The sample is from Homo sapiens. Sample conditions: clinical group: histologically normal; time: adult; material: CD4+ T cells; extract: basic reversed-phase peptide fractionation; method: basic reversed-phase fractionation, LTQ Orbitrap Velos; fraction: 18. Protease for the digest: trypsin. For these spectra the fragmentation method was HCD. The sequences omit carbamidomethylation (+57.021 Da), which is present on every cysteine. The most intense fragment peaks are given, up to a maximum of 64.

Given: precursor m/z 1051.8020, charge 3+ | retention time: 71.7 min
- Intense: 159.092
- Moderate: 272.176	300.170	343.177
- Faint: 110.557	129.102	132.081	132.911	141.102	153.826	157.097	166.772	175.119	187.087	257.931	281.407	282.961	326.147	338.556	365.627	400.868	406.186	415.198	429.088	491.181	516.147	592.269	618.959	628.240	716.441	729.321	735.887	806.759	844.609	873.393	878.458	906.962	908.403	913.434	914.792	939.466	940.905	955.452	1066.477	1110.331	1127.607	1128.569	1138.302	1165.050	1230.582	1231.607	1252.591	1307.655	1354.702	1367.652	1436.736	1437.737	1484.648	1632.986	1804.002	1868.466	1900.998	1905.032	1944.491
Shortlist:
1. (carb)-LWLDNTENDLNQGDDHGFSPLHWACR, very likely
Formula: C136H193N41O45S; Intensity explained: 56%; Organism: Homo sapiens; Measured neutral mass: 3152.384 Da
Fragment annotation: 129.102 [a1], 157.097 [b1], 159.092 [immonium W], 175.119 [y1], 272.176 [internal WL-CO], 300.170 [internal WL], 343.177 [b2], 406.186 [y3], 415.198 [internal WLD], 592.269 [y4], 729.321 [y5], 939.466 [y7], 1230.582 [y10], 1367.652 [y11]